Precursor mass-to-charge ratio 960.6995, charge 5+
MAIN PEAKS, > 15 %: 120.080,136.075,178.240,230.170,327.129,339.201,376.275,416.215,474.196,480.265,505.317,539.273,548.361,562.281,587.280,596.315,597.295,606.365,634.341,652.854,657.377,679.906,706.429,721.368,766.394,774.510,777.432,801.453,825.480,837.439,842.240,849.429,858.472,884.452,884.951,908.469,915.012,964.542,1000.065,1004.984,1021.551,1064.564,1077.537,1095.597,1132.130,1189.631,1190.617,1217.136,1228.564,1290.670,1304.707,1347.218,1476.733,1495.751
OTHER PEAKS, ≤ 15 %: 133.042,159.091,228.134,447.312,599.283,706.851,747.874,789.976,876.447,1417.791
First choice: [+229.1629]-SYPGSQLDILIDQGK[+229.1629]DDQFLSDGQLLPDNFIAAC[+57.0215]TEK[+229.1629]
P(correct): 90%
Could also be: n/a
Calculated mass: 4798.4620 Da; Mass error: -0.2 ppm; Share of listed intensity explained: 47%; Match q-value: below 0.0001; Species: Felis catus; Precursor neutral mass: 4798.461 Da; Order not fixed by the main ion series: S1-Y2, P3-G4, L7-D8, L10-L26, P27-F30
Fragment matches:
- 120.080: imm. F
- 133.042: imm. C(cam)
- 136.075: imm. Y
- 230.170: whole tag
- 327.129: PDN internal
- 376.275: y_1
- 474.196: PDNF internal
- 480.265: b_2
- 505.317: y_2
- 587.280: PDNFI internal
- 606.365: y_3
- 634.341: b_4
- 721.368: b_5
- 747.874: y_11++
- 766.394: y_4
- 837.439: y_5
- 849.429: b_6
- 908.469: y_6
- 1021.551: y_7
- 1077.537: b_8
- 1190.617: b_9
- 1476.733: y_11-H2O

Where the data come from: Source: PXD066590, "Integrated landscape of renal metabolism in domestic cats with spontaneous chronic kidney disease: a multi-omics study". Origin (species): Felis catus. Experimental condition: material: kidney cortex. Proteolysis: trypsin. The data come from Orbitrap Fusion Lumos.